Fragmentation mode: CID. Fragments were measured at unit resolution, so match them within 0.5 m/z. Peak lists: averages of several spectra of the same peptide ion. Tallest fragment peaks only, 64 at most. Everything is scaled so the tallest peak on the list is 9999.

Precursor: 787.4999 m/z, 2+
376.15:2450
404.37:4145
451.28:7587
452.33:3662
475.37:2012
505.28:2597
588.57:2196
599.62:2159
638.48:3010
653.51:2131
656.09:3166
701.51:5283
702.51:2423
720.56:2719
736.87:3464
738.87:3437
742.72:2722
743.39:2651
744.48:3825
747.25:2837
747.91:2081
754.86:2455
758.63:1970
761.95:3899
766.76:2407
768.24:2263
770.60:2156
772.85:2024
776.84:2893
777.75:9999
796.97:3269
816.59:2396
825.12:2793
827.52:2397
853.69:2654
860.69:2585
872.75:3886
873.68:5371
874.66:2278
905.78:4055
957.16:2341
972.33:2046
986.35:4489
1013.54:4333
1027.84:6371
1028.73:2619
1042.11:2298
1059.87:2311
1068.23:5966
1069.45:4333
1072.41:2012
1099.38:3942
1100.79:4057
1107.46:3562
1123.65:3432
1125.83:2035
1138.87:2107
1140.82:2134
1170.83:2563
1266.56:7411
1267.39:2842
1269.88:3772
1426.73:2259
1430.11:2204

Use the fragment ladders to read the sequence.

The precursor has m/z 787.4999 and charge 2+, which gives a neutral mass of 1572.985 Da.

From a start of water plus a proton (19.018), the y ions read from the C-terminal end:
y1 451.28: +432.26 = K(+304.21)
y 816.59: +365.31 = an unassigned stretch
y 873.68: +57.09 = G
y 986.35: +112.67 = L/I
y 1099.38: +113.03 = L/I
y 1170.83: +71.45 = A
From the last y ion to the whole peptide (MH+): 403.16 = V with the terminal +304.21

Series: b; read from: N-terminus; start: a proton (1.007):
b1 404.37: +403.36 = V with the terminal +304.21
b2 475.37: +71.00 = A
b3 588.57: +113.20 = L/I
b4 701.51: +112.94 = L/I
b5 758.63: +57.12 = G
b 1123.65: +365.02 = an unassigned stretch
From the last b ion up to MH+ less water: 432.33 = K(+304.21)

Combined: (+304.21)-VALLG[gap 365.02]K(+304.21). These steps give only the mass of each gap. I and L are not distinguished.

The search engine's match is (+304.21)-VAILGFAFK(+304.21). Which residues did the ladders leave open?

365.02: FAF, 365.174 by calculation
Whole peptide: calculated 1572.985 Da, measured 1572.985.

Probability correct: 99%
Fragment ions: a_1 376.15, b_1 404.37, y_1 451.28, b_2 475.37, b_3 588.57, b_4 701.51, b_4 13C 702.51, b_5 758.63, y_4 816.59, y_5 873.68, y_5 13C 874.66, y_6 986.35, y_7 1099.38, b_8 1123.65, y_8 1170.83